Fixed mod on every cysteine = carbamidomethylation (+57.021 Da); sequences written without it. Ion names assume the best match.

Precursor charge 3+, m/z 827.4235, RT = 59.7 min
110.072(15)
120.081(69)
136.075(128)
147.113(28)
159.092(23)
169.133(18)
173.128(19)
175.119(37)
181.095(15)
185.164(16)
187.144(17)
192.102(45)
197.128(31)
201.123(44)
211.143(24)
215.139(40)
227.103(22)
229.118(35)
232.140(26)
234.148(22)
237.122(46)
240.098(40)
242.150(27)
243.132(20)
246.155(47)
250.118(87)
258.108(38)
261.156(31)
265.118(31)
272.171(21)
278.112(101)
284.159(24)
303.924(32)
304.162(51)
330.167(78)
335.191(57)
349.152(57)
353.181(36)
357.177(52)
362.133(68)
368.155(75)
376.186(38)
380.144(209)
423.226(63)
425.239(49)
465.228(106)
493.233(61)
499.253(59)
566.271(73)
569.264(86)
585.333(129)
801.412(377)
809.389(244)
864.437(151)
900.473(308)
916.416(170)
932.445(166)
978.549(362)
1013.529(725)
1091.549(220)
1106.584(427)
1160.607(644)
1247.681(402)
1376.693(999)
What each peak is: 147.113 y1 +K, 234.148 y2 +S, 335.191 y3 +T, 585.333 y5 +HL, 801.412 y7 +SE, 900.473 y8 +V, 1247.681 y11 +SFI, 1376.693 y12 +E, 265.118 b2 +YT, 380.144 b3 +D, 493.233 b4 +L, 159.092 y3-H2O++, 864.437 y15-H2O++, 362.133 b3-H2O, 237.122 a2, 187.144 int(LT-CO), 197.128 int(LT-H2O), 201.123 int(DL-CO), 215.139 int(LT), 229.118 int(DL), 240.098 int(EQ-H2O), 242.150 int(QL), 243.132 int(IE), 258.108 int(EQ), 330.167 int(TDL), 499.253 int(IEQQ), 110.072 imm H, 120.081 imm F, 136.075 imm Y
Plausible peptides:
- YTDLIEQQLESFIVSEHLTSK [confident]
Modifications: none | Formula: C111H174N26O38 | Calculated mass: 2479.2482 Da | Precursor mass error: +0.2 ppm | Share of listed intensity explained: 46% | Cleavages seen: 11 of 20 | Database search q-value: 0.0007 | Neutral mass: 2479.249 Da | Order taken from the database: Y1-T2, I5-L9, S11-I13, S15-E16, H17-L18

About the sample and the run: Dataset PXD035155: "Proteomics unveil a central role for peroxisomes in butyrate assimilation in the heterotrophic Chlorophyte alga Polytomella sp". The sample was taken from Polytomella sp. SAG 198.80. The peptides come from proteins digested with trypsin. The instrument in this experiment was Q Exactive HF.